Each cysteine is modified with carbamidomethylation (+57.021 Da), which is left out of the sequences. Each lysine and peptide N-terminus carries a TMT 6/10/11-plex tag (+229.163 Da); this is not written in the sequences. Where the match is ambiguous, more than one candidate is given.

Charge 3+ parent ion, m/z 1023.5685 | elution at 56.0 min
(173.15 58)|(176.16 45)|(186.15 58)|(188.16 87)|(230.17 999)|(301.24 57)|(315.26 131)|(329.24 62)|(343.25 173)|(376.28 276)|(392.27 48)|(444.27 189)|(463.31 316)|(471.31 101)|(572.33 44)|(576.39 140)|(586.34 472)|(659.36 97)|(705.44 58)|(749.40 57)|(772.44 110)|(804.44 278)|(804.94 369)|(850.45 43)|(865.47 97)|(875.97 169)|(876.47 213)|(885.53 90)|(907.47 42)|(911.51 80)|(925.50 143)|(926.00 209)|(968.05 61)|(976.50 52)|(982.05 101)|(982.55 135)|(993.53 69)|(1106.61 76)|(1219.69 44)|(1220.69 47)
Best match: LQDYTGVEKDE[+14.0157]VILQCEISK - 0.85; something unlisted - 0.15
Modified residues: methylation on E11
Elemental formula: C127[13C]12H229N28[15N]3O43S
Monoisotopic mass: 3067.6720 Da
Error: +3.8 ppm
Matched intensity: 82%
Cleavages seen: 16 of 19
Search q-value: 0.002
Protein: Titin (Ttn, A2ASS6)
Protein positions: 13813-13832
Order not shown by the fragments: V7-D10
Peak assignments: 376.28: y1 | 463.31: y2 | 576.39: y3 | 705.44: y4 | 865.47: y5 | 993.53: y6 | 1106.61: y7 | 1219.69: y8 | 343.25: b1 | 471.31: b2 | 586.34: b3 | 749.40: b4 | 850.45: b5 | 907.47: b6 | 804.44: b10^2+ | 875.97: b11^2+ | 925.50: b12^2+ | 982.05: b13^2+ | 976.50: y6-NH3 | 315.26: a1 | 230.17: whole tag | 804.94: b10^2+ 13C | 876.47: b11^2+ 13C | 926.00: b12^2+ 13C | 982.55: b13^2+ 13C | 1220.69: y8 13C

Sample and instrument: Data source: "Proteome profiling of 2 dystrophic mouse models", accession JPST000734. The origin of the sample is Mus musculus. Sample conditions: strain: C57BL/6 background; material: tibialis anterior muscle; health: mixed: healthy and Duchenne muscular dystrophy models; multiplexed genotypes: wild type, mdx, mdx52 (3 mice each); fraction: IEF fraction 36. The enzyme used for digestion was trypsin. Acquisition details: instrument Q Exactive, fragmentation HCD.